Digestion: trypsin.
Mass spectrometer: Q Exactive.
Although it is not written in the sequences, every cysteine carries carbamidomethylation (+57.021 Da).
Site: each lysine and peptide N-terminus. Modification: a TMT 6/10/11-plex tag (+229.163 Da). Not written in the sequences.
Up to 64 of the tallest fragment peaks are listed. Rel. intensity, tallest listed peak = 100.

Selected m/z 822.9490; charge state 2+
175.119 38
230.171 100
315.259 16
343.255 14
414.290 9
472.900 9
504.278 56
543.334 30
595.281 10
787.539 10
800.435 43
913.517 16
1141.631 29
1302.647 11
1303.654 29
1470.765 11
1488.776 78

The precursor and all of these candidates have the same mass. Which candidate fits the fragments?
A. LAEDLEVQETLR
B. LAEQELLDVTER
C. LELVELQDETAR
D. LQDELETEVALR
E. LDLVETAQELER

LAEQELLDVTER (B). Matches (b and y ions) = 6 for A, 9 for B, 4 for C, 4 for D and 4 for E.

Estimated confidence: 99%
Annotated peaks:
230.17: cleaved tag
504.28: y4
800.44: b5
175.12: y1
543.33: b3
1141.63: b8
913.52: b6
315.26: a1
343.26: b1
1302.65: y11
414.29: b2